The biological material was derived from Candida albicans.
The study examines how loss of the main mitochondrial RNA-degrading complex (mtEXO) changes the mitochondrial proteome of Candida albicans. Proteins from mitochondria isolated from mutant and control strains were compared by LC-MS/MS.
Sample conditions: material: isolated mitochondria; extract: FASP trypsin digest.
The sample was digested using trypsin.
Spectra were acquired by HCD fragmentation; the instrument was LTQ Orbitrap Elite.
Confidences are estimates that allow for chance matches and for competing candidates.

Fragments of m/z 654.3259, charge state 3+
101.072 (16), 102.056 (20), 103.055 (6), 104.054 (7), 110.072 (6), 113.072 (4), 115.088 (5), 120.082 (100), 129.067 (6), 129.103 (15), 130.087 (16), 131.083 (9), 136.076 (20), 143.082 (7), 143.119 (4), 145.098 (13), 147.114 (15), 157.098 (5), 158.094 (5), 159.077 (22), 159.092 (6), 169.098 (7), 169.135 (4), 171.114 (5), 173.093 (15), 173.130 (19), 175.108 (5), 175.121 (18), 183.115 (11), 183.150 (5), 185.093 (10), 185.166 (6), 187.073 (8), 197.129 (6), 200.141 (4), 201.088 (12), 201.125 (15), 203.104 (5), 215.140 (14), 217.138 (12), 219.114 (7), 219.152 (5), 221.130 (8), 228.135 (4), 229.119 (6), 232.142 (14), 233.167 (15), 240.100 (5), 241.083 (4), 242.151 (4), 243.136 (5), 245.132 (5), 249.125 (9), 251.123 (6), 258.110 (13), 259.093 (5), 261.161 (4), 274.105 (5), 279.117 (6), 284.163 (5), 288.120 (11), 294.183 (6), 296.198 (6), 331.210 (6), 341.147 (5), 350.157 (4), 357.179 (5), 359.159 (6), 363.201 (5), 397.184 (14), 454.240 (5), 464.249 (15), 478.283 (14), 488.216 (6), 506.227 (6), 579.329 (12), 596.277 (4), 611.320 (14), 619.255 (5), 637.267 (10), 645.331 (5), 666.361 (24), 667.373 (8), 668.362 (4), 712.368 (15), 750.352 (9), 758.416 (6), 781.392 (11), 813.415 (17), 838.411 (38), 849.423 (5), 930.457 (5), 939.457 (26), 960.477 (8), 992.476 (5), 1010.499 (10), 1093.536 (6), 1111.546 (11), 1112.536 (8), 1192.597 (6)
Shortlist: {"TTVEQIEEAFTTFTSTR": "99%"}
Modifications: none; Formula: C85H133N21O32; Precursor error: +6.8 ppm; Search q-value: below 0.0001; Source protein: V-type proton ATPase subunit F (VMA7, A0A1D8PH17); Protein's organism: Candida albicans
Assignments:
120.08 → immonium F
102.06 → immonium E
175.12 → y1
813.42 → y7
101.07 → immonium Q
464.25 → y4
712.37 → y6
611.32 → y5
185.09 → b2-H2O
960.48 → y8
363.20 → y3
158.09 → y1-NH3
357.18 → internal VEQ
203.10 → b2
284.16 → b3-H2O
930.46 → b8
175.11 → a2
Apparently also in the isolation window: TGEAFMIVTATGDSTFVGR (3+), giving b2 159.08, y2 232.14, b3 288.12, y3 331.21, b4 359.16, y4 478.28, b5 506.23, y5 579.33, b6 637.27, y6 666.36, b7 750.35, y7 781.39, y8 838.41, b8 849.42, y9 939.46, y10 1010.50, y11 1111.55